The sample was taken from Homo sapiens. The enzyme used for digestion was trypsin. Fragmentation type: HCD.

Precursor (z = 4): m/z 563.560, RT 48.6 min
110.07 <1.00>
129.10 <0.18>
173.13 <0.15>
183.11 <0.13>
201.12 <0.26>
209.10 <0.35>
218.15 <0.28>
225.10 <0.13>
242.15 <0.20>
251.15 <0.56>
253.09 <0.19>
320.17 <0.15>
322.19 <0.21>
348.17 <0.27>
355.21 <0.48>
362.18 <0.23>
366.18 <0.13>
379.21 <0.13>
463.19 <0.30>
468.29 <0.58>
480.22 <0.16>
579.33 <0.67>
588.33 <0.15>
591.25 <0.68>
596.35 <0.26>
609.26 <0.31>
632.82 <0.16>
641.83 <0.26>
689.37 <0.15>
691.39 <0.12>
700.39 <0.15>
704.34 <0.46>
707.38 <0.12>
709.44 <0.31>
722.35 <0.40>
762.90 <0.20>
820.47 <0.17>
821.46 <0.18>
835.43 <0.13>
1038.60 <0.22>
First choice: EVHDQLLQLHSIQ(deam)LQLHAK
Est. probability: 98%
Competing matches: nothing close
PTMs: deamidation on Q13; Elemental formula: C100H163N29O30; Calculated monoisotopic mass: 2250.2121 Da; Explained intensity: 89%; Source protein: Golgi-associated PDZ and coiled-coil motif-containing protein (GOPC, Q9HD26); Organism: Homo sapiens; Precursor neutral mass: 2250.211 Da; Order not shown by the fragments: E1-H3, D4-Q5, Q8-L9, S11-I12, A18-K19
Ions assigned: y2 (218.15); y3 (355.21); y4 (468.29); y5 (596.35); y6 (709.44); y9 (1038.60); y10²⁺ (588.33); b3 (366.18); b5 (609.26); b6 (722.35); b7 (835.43); b12²⁺ (707.38); y1-H2O (129.10); y5-NH3 (579.33); y7-NH3 (821.46); y12-NH3²⁺ (700.39); b3-H2O (348.17); b4-H2O (463.19); b5-H2O (591.25); b6-H2O (704.34); b11-H2O²⁺ (641.83); b13-H2O²⁺ (762.90); a2 (201.12); internal HA (209.10); internal HS (225.10); internal QL (242.15); internal LH (251.15); internal HD (253.09); internal LHA (322.19); internal QLH (379.21); internal VHDQ (480.22); imm(H) (110.07)